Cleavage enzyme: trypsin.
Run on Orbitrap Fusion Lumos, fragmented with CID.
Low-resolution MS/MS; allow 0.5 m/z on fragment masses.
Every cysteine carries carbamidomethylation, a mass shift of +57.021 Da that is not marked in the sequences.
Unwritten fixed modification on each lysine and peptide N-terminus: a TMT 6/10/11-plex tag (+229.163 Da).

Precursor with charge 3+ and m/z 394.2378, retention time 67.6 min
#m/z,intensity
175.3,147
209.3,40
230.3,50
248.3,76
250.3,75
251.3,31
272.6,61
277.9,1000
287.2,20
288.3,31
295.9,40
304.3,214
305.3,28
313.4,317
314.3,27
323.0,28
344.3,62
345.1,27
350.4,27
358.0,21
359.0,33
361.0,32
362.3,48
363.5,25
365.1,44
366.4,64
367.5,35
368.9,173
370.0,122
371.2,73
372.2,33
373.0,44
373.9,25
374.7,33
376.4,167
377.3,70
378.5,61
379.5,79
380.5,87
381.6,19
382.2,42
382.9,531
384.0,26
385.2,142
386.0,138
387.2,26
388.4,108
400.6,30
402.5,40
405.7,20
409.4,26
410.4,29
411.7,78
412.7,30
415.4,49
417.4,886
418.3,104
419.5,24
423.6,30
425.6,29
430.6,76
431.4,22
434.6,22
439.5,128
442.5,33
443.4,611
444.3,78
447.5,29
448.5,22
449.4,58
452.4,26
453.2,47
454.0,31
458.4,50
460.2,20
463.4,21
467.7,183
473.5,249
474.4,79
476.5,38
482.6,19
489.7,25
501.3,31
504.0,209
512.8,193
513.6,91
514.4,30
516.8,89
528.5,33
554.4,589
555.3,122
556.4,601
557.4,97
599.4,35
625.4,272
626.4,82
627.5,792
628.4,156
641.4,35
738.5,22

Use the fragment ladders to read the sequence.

The precursor at m/z 394.2378, charge 3+, has a neutral mass of 1179.692 Da.

Beginning at water plus a proton (19.018), read the y ions from the C-terminus:
y1 175.3: +156.3 = R
y2 304.3: +129.0 = E
y3 417.4: +113.1 = L/I
y4 554.4: +137.0 = H
y5 625.4: +71.0 = A
y6 738.5: +113.1 = L/I
What is left from the last y ion to MH+: 442.2 = a gap that could be G + R, or N + V, after taking off the terminal +229.16

The b series goes from the N-terminus, and its starting value is a proton (1.007):
b? 344.3: +343.3 = tentatively N, or G + G, after taking off the terminal +229.16
b? 443.4: +99.1 = V
b? 556.4: +113.0 = L/I
b? 627.5: +71.1 = A

Partial sequence: <343.3>VLAHLER. L = Leu or Ile.

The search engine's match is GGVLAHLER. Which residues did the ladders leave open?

- (+229.16)-GG: calculated 343.206, observed 343.3
Calculated mass 1179.693 Da; observed 1179.692 Da.

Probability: 0.99
Interpreted peaks: 175.3 y1, 277.9 y4++, 304.3 y2, 313.4 y5++, 344.3 b2, 382.9 b6++, 388.4 precursor-H2O+++, 417.4 y3, 418.3 y3 13C, 439.5 b7++, 443.4 b3, 444.3 b3 13C, 504.0 b8++, 554.4 y4, 555.3 y4 13C, 556.4 b4, 557.4 b4 13C, 625.4 y5, 626.4 y5 13C, 627.5 b5, 628.4 b5 13C, 738.5 y6